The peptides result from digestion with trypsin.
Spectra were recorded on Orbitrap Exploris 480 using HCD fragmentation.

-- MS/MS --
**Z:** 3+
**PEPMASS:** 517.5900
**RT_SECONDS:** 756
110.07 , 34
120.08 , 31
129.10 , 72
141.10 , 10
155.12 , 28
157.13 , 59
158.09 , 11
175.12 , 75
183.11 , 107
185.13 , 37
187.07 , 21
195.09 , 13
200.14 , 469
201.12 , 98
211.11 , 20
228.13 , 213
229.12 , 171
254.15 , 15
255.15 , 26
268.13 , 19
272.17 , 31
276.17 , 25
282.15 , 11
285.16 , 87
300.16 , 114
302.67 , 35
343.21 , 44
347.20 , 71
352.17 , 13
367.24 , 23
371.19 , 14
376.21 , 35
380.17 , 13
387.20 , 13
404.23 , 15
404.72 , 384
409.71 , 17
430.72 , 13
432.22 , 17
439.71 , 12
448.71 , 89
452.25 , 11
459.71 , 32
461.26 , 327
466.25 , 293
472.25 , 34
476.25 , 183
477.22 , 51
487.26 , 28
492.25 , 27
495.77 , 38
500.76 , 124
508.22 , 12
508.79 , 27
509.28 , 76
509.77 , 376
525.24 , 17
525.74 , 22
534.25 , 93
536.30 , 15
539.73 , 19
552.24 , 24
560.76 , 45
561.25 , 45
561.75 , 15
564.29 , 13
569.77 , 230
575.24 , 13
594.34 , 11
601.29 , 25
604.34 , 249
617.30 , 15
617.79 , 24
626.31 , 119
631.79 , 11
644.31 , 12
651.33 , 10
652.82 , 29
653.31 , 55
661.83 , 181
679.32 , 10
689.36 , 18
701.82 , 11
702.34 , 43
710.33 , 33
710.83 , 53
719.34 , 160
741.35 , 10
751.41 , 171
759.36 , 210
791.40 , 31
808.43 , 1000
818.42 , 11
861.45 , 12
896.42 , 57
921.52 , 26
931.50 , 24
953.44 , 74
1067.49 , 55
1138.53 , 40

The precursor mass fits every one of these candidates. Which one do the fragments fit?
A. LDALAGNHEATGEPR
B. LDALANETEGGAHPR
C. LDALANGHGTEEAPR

C, sequence LDALANGHGTEEAPR. b and y ions matched: 14 for A, 13 for B and 20 for C.

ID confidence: near certain, 99%
Ion assignments: immonium H at 110.07, y1-NH3 at 158.09, y1 at 175.12, a2 at 201.12, b2-H2O at 211.11, b2 at 229.12, y2-NH3 at 255.15, y2 at 272.17, b3-H2O at 282.15, b3 at 300.16, y3 at 343.21, int. DALA at 371.19, int. ANGH at 380.17, y8-H2O++ at 439.71, y8++ at 448.71, y4 at 472.25, y9++ at 477.22, y10-H2O++ at 525.24, y10-NH3++ at 525.74, y10++ at 534.25, y11-H2O++ at 560.76, y11-NH3++ at 561.25, y11++ at 569.77, y5 at 601.29, y12-H2O++ at 617.30, y12-NH3++ at 617.79, y12++ at 626.31, b13-NH3++ at 631.79, y13-H2O++ at 652.82, y13-NH3++ at 653.31, y13++ at 661.83, y6 at 702.34, y14-H2O++ at 710.33, y14-NH3++ at 710.83, y14++ at 719.34, y7-H2O at 741.35, y7 at 759.36, y8 at 896.42, y9 at 953.44, y10 at 1067.49, y11 at 1138.53
Likely interfering peptide: NLGFKEATR, charge 2, m/z 518.29; its peaks: b2 at 228.13, y2 at 276.17, b3 at 285.16, y3 at 347.20, b4 at 432.22, y4 at 476.25, y5 at 604.34, b6 at 689.36, y6 at 751.41, y7 at 808.43, b8 at 861.45, y8 at 921.52